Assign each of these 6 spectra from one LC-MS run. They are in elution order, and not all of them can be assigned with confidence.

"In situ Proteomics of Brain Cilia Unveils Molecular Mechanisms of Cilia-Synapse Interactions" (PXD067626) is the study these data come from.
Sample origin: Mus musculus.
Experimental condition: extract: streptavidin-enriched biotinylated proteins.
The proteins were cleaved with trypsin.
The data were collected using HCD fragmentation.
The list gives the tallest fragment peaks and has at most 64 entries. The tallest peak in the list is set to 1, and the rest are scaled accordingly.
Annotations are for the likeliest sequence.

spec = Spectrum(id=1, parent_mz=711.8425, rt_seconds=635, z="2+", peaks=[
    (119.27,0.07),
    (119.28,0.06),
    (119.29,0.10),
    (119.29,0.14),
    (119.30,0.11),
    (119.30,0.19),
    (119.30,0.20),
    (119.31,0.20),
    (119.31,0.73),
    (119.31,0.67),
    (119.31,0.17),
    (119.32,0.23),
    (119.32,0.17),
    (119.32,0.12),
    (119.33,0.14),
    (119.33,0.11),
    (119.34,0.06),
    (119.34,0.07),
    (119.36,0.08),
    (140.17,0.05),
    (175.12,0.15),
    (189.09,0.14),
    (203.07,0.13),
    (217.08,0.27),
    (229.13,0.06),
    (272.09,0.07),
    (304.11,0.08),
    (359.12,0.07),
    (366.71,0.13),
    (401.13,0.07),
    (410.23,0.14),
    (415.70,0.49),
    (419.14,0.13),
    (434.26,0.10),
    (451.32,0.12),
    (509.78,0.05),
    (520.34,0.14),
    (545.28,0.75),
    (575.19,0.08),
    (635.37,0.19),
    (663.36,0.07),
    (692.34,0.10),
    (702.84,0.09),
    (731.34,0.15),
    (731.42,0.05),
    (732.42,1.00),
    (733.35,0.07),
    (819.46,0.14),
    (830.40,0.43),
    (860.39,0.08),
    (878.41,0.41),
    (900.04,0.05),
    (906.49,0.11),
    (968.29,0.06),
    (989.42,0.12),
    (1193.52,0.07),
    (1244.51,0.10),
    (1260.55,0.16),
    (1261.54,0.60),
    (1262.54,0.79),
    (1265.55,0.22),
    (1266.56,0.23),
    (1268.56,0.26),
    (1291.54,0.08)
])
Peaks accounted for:
  175.12 y1
  229.13 y2-17
  434.26 b1
  545.28 y6
  692.34 b3
  702.84 parent-18^2+
  731.34 y8
  860.39 y9
  878.41 b5
  989.42 y10
Candidate: (+304.21)-EEEADGGGQAR
Assignment confidence: 98%
Chemical formula: C50[13C]7H92N16[15N]2O24; Source protein: Myotubularin-related protein 5 (Sbf1, Q6ZPE2); Residues: 105-115; Order taken from the database: A4-D5, G6-A10

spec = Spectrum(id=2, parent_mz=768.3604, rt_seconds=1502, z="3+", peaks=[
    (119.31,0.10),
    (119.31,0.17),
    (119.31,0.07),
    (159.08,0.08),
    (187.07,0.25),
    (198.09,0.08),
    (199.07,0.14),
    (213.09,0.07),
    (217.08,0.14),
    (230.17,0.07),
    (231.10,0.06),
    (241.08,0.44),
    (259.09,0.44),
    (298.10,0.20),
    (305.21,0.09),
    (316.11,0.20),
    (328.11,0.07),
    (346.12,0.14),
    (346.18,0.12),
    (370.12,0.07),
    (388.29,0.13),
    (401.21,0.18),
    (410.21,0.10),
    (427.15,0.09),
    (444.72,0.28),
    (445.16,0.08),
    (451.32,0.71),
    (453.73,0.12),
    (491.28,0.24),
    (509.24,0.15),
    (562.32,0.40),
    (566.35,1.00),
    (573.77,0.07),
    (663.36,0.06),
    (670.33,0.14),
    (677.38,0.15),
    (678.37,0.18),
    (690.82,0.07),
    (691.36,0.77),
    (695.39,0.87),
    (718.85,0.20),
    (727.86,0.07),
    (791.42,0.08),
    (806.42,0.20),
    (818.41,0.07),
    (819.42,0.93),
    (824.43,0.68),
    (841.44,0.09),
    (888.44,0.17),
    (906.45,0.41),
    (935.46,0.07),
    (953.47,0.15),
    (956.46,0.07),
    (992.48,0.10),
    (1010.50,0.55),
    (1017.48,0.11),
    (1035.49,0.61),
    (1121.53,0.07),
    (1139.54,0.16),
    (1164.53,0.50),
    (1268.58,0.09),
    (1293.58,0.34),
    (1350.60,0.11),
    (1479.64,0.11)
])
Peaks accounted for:
  159.08 internal EG-28
  187.07 internal EG
  199.07 internal SE-18
  217.08 internal SE
  231.10 internal EE-28
  241.08 internal EE-18
  259.09 internal EE
  298.10 internal EEG-18
  305.21 tag ion
  316.11 internal EEG
  328.11 internal SEE-18
  346.12 internal SEE
  445.16 internal EEEG
  451.32 y1
  491.28 b2
  562.32 b3
  566.35 y2
  663.36 a4
  677.38 y3-18
  691.36 b4
  695.39 y3
  791.42 a5
  806.42 y4-18
  819.42 b5
  824.43 y4
  888.44 b6-18
  906.45 b6
  935.46 y5-18
  953.47 y5
  992.48 y6-18
  1010.50 y6
  1017.48 b7-18
  1035.49 b7
  1121.53 y7-18
  1139.54 y7
  1164.53 b8
  1268.58 y8
  1293.58 b9
  1350.60 b10
  1479.64 b11
Candidate: (+304.21)-GEAEQSEEEGEEEDK(+304.21)
Assignment confidence: 99%
Chemical formula: C81[13C]14H149N19[15N]4O42; Source protein: Microtubule-associated protein 1B (Map1b, P14873); Residues: 1008-1022; Order taken from the database: G1-E2

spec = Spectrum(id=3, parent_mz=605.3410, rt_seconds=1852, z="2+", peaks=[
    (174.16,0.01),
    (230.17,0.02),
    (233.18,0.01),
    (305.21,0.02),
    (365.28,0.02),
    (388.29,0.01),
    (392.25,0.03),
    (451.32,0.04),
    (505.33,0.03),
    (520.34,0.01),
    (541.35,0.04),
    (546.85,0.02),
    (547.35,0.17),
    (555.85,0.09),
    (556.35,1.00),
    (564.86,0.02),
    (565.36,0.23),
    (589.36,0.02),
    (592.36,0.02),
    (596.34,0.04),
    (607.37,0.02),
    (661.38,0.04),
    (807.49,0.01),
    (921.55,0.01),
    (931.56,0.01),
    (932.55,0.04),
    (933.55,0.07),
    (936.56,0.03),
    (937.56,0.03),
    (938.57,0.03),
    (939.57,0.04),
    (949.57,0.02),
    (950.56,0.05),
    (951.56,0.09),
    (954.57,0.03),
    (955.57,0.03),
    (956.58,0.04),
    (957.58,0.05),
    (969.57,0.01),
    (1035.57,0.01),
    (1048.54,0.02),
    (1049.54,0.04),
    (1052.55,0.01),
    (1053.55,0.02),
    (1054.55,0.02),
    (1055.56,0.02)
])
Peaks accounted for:
  305.21 tag ion
  392.25 b1
  505.33 b2
  592.36 b3
  596.34 parent-18^2+
  661.38 b4-18
  1035.57 b7
Candidate: (+304.21)-SLSSVEQR
Assignment confidence: 90%
Chemical formula: C44[13C]7H89N13[15N]2O18; Source protein: Apoptosis facilitator Bcl-2-like protein 14 (Bcl2l14, Q9CPT0); Residues: 137-144; Order taken from the database: S4-Q7

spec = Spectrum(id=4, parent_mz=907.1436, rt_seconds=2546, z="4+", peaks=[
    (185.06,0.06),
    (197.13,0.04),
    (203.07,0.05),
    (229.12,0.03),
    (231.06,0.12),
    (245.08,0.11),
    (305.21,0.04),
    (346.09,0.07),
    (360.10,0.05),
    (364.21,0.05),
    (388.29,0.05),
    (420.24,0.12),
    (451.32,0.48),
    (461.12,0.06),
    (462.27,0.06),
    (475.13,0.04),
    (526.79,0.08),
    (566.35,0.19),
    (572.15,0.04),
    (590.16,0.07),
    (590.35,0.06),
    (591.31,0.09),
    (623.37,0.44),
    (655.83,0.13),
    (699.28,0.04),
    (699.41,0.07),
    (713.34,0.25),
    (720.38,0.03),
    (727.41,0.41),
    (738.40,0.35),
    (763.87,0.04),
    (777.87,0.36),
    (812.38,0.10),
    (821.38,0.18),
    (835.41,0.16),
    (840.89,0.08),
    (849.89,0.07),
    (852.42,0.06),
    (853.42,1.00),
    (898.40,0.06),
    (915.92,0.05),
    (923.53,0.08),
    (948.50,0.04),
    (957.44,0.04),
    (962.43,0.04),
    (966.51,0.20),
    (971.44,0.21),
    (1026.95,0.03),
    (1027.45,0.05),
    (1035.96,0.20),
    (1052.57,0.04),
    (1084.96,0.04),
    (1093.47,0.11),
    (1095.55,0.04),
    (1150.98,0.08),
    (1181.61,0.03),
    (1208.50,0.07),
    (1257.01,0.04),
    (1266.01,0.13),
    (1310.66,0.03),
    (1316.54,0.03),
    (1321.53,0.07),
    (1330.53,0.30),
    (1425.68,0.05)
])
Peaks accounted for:
  197.13 internal PV
  203.07 internal DD-28
  229.12 internal VE
  231.06 internal DD
  245.08 internal ED
  305.21 tag ion
  346.09 internal DDD
  360.10 internal EDD
  364.21 b4^2+
  420.24 b1
  451.32 y1
  461.12 internal DDDD
  462.27 b6^2+
  475.13 internal EDDD
  526.79 b7^2+
  566.35 y2
  590.35 b3
  591.31 b8^2+
  623.37 y3
  655.83 b9^2+
  699.28 internal PVEEED
  699.41 a4
  713.34 b10^2+
  720.38 y4-18
  727.41 b4
  738.40 y4
  777.87 b11^2+
  812.38 b12-18^2+
  821.38 b12^2+
  835.41 y5-18
  840.89 b13-18^2+
  849.89 b13^2+
  853.42 y5
  898.40 b14-18^2+
  923.53 b6
  948.50 y6-18
  962.43 b15-18^2+
  966.51 y6
  971.44 b15^2+
  1026.95 b16-18^2+
  1027.45 b16-17^2+
  1035.96 b16^2+
  1052.57 b7
  1084.96 b17-17^2+
  1093.47 b17^2+
  1095.55 y7
  1150.98 b18^2+
  1181.61 b8
  1208.50 b19^2+
  1257.01 b20-18^2+
  1266.01 b20^2+
  1310.66 b9
  1321.53 b21-18^2+
  1330.53 b21^2+
  1425.68 b10
Candidate: (+304.21)-DLGHPVEEEDESGDQEDDDDEIDDGDK(+304.21)
Assignment confidence: 99%
Chemical formula: C134[13C]14H223N33[15N]4O68; Source protein: General vesicular transport factor p115 (Uso1, Q9Z1Z0); Residues: 929-955; Order taken from the database: L2-G3, P5-V6, D14-Q15

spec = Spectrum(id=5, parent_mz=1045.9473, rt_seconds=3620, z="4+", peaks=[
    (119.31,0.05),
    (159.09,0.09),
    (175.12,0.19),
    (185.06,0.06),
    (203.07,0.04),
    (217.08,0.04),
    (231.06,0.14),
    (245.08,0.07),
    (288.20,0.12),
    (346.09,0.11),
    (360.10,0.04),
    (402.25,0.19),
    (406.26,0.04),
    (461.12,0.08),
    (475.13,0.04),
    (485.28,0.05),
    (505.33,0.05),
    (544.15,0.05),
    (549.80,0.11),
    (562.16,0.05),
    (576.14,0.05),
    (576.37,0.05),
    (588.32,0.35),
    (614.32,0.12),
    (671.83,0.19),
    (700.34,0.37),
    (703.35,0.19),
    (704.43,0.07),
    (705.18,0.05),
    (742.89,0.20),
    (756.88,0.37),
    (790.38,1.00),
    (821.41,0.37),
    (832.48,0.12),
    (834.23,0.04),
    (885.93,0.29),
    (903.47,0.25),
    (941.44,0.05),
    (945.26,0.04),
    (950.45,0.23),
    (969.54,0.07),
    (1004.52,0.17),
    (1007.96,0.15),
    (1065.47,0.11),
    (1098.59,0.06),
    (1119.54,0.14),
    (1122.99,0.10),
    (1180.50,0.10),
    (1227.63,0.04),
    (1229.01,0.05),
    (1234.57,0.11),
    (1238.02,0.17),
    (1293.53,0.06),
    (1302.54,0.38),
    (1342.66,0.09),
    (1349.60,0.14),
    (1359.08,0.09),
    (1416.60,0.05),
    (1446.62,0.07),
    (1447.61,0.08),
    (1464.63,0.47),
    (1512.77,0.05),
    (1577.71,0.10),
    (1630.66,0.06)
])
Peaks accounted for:
  159.09 immonium W
  175.12 y1
  185.06 internal SD-18
  203.07 internal SD
  217.08 internal DT
  231.06 internal DD
  245.08 internal ED
  288.20 y2
  346.09 internal DDD
  360.10 internal EDD
  402.25 y3
  406.26 b1
  461.12 internal DDDD
  475.13 internal EDDD
  485.28 b6^2+
  505.33 b2
  549.80 b7^2+
  576.37 b3
  588.32 y4
  614.32 b8^2+
  671.83 b9^2+
  700.34 b10^2+
  703.35 y5
  704.43 b4
  756.88 b11^2+
  790.38 y6
  821.41 b12^2+
  832.48 b5
  885.93 b13^2+
  903.47 y7
  941.44 b14-18^2+
  950.45 b14^2+
  969.54 b6
  1004.52 y8
  1007.96 b15^2+
  1065.47 b16^2+
  1098.59 b7
  1119.54 y9
  1122.99 b17^2+
  1180.50 b18^2+
  1227.63 b8
  1229.01 b19-18^2+
  1234.57 y10
  1238.02 b19^2+
  1293.53 b20-18^2+
  1302.54 b20^2+
  1342.66 b9
  1349.60 y11
  1359.08 b21^2+
  1416.60 b22^2+
  1446.62 y12-18
  1447.61 y12-18 iso1
  1464.63 y12
  1512.77 b11
  1577.71 y13
  1630.66 b26-18^2+
Candidate: (+304.21)-TVAQQHEEDGIEEEDDDDDEIDDDDTISDWNLR
Assignment confidence: 99%
Chemical formula: C164[13C]7H255N43[15N]2O77; Source protein: Transportin-1 (Tnpo1, Q8BFY9); Residues: 352-384; Order taken from the database: none

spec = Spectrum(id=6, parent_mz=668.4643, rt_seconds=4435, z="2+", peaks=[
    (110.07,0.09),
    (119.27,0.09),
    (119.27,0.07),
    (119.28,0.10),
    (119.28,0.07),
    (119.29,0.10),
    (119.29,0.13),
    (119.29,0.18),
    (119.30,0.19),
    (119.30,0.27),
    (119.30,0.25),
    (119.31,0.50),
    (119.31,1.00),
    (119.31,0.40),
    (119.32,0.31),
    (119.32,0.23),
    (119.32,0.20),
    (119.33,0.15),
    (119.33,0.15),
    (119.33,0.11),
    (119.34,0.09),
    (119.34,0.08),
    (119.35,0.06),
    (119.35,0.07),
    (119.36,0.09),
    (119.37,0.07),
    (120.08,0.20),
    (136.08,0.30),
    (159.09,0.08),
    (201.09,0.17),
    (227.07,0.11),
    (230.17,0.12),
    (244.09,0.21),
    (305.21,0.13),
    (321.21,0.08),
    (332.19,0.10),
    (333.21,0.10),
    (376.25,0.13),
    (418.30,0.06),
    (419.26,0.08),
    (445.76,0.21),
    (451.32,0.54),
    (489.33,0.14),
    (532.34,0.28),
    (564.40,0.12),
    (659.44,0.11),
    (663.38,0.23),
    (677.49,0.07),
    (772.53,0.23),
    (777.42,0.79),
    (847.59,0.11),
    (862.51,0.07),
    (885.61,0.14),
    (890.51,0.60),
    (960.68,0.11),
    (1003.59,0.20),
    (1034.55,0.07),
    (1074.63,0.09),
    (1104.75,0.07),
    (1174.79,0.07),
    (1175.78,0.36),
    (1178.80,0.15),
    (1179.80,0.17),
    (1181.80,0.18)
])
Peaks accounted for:
  305.21 tag ion
  376.25 b1
  451.32 y1
  564.40 y2
  659.44 b4
  677.49 y3
  772.53 b5
  885.61 b6
  960.68 y6
Candidate: (+304.21)-AGIILLK(+304.21)
Assignment confidence: 60%
Runners-up: (+304.21)-AIGILLK(+304.21) (25%)
These differ by one swap of neighbours.